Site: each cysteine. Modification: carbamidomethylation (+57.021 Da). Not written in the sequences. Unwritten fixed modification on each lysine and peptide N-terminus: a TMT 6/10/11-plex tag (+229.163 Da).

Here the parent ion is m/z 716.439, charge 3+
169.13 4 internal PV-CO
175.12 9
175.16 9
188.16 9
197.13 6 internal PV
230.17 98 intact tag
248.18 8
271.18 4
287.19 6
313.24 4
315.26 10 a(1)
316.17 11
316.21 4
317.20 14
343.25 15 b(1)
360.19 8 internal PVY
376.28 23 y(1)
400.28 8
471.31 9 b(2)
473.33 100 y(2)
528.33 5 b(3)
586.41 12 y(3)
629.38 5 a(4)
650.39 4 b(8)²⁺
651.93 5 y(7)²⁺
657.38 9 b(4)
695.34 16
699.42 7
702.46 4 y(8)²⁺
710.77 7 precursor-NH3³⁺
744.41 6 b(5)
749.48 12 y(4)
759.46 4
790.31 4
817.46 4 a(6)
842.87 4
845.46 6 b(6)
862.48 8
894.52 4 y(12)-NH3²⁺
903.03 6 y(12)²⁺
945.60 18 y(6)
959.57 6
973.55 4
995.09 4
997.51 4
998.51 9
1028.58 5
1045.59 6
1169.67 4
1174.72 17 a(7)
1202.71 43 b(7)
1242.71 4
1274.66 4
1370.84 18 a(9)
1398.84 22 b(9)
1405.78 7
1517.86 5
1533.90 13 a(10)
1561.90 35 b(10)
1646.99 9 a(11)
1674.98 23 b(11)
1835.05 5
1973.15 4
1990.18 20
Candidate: LQGESTKPVYIPK, probability 99%
PTMs: only the fixed ones; Bond coverage: 12 of 12; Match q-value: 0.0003; Residues whose order the peaks leave open: none

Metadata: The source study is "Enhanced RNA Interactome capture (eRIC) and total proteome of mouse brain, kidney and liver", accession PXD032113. The sample material stems from Mus musculus. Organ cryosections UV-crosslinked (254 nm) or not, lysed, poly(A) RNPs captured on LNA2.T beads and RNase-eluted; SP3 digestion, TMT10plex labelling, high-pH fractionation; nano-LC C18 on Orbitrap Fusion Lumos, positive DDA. Sample details: strain: C57BL/6J; genotype: wild type. The proteins had been digested by trypsin. The instrument was Orbitrap Fusion Lumos.